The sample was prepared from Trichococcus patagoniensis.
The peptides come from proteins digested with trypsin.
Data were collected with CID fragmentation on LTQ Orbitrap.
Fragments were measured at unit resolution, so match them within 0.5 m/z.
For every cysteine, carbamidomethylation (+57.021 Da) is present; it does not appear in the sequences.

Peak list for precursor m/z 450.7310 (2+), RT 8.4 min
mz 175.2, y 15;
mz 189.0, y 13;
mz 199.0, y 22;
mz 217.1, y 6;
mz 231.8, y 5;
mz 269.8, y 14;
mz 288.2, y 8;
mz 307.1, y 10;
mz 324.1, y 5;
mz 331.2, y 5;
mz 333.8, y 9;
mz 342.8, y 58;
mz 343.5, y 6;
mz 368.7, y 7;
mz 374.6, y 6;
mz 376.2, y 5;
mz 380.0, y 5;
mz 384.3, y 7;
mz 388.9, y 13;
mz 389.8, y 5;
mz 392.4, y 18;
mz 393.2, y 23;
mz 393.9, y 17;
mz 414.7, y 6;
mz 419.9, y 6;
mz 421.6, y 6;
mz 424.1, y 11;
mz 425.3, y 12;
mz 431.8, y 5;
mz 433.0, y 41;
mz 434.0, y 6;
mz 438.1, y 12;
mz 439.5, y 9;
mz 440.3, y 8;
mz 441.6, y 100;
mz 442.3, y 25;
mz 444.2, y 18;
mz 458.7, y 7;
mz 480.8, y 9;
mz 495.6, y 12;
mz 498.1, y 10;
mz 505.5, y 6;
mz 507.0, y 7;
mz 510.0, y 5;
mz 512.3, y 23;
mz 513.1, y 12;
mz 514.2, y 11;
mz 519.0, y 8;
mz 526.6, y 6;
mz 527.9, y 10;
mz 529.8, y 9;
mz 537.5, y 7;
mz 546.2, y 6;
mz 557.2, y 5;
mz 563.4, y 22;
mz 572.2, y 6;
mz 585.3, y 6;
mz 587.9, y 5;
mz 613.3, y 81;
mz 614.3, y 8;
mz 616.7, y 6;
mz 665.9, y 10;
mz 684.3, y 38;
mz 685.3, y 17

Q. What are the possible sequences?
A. DTATSHIR (prob. 0.99)

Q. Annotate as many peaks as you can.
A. {"175.2": "y1", "189.0": "a2", "199.0": "b2-H2O", "217.1": "b2", "288.2": "y2", "307.1": "y5(2+) or b6(2+)", "342.8": "y6(2+)", "393.2": "y7(2+)", "425.3": "y3", "441.6": "precursor-H2O(2+)", "512.3": "y4", "585.3": "a6", "613.3": "y5 or b6", "684.3": "y6", "685.3": "y6 13C"}

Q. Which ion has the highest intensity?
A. Assignment for m/z 441.6: precursor-H2O(2+), i.e. the whole peptide after loss of water.

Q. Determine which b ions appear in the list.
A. b2.

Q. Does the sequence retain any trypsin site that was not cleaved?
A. No site was missed.

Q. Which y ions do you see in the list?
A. y1, y2, y3, y4, y6 and y7.